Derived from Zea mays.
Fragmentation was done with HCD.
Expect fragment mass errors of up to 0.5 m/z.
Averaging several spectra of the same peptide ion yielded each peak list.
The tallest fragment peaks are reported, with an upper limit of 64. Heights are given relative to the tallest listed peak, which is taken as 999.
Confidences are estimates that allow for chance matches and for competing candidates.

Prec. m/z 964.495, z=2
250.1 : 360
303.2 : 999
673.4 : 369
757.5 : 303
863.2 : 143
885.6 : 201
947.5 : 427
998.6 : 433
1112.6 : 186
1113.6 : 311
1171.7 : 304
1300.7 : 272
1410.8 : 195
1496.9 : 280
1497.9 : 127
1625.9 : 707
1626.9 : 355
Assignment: RAGLTEEQLQEQIEQR
Probability: 90%
Next best: -
Elemental formula: C79H134N26O30
Monoisotopic mass: 1926.9759 Da
Explained intensity: 73%
Fragment annotation: {"y2": 303.2, "y5": 673.4, "y9": 1171.7, "y10": 1300.7, "b7": 757.5, "b8": 885.6, "b9": 998.6, "b13": 1496.9, "b14": 1625.9, "b13 isotope": 1497.9, "b14 isotope": 1626.9}